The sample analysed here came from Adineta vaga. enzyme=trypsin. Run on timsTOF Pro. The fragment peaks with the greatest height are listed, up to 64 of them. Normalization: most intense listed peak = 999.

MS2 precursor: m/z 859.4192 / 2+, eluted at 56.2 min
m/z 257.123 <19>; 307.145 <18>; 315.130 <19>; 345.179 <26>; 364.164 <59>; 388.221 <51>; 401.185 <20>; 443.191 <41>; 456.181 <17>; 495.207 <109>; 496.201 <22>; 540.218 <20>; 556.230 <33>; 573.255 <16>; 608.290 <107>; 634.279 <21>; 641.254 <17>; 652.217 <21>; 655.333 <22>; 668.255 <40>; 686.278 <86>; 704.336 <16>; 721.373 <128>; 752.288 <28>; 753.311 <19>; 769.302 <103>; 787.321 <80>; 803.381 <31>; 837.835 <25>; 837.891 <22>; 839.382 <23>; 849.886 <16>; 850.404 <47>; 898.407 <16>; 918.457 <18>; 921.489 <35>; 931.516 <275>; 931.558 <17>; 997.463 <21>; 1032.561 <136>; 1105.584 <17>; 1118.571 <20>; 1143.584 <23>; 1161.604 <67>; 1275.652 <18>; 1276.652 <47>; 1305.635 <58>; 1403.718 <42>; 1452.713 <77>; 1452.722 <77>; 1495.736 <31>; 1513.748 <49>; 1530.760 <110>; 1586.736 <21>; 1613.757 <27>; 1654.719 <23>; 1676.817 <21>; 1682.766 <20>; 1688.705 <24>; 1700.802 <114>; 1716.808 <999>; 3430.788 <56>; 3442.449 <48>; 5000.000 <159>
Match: ADQQNETPILLMGC(+57.02)K
Confidence: 0.99
Next best: nothing close
Formula: C71H120N20O25S2 | Precursor mass error: +3.7 ppm | Matched intensity: 37% | Backbone bonds with an ion: 10 of 14 | Precursor neutral mass: 1716.824 Da | Order not shown by the fragments: A1-Q3, P8-I9, C14-K15
Identified fragments: 307.15 -> y2; 315.13 -> b3; 364.16 -> y3; 443.19 -> b4; 495.21 -> y4; 608.29 -> y5; 668.26 -> b6-H2O; 686.28 -> b6; 704.34 -> y6-NH3; 721.37 -> y6; 769.30 -> b7-H2O; 787.32 -> b7; 850.40 -> parent-H2O²⁺; 931.52 -> y8; 997.46 -> b9; 1032.56 -> y9; 1143.58 -> y10-H2O; 1161.60 -> y10; 1275.65 -> y11; 1403.72 -> y12; 1513.75 -> y13-H2O